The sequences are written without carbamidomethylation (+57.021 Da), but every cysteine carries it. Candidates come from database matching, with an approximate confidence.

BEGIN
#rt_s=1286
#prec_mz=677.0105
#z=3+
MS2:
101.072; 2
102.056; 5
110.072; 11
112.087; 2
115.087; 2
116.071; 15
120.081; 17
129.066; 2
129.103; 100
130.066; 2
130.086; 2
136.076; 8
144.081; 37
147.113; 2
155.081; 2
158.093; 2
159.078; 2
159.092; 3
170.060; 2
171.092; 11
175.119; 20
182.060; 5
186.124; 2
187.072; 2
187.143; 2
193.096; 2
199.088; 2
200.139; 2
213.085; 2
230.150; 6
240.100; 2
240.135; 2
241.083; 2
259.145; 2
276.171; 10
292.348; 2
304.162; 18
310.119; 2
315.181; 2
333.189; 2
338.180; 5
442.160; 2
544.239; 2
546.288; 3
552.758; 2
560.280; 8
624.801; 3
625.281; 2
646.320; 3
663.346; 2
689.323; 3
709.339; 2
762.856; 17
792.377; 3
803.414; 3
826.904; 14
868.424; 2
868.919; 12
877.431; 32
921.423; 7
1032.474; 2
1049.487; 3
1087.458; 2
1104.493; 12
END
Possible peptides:
* FKTKFEECRKEIEER, near certain
Molecular formula: C88H141N25O28S
Theoretical neutral mass: 2028.0099 Da
Mass error: -0.1 ppm
Bond coverage: 10 of 14
From protein: Ran-specific GTPase-activating protein (RANBP1, P43487)
Taxon: Homo sapiens
Order taken from the database: F1-K2, C8-R9, K10-E11, I12-E13
Fragment assignments: imm. E = 102.056; imm. R-NH3 = 112.087; imm. F = 120.081; y1-NH3 = 158.093; y1 = 175.119; b2-NH3 = 259.145; b2 = 276.171; y2 = 304.162; y4 = 546.288; y8++ = 560.280; y9++ = 624.801; y10++ = 689.323; y11++ = 762.856; y6 = 803.414; y12++ = 826.904; y13-H2O++ = 868.424; y13-NH3++ = 868.919; y13++ = 877.431

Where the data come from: This one is from Homo sapiens. Recorded for this sample: material: peripheral blood mononuclear cells; treatment: untreated control; extract: cytoplasmic proteins; method: LC-MS/MS, Q Exactive. Cleaved with trypsin. Precursors were fragmented using HCD.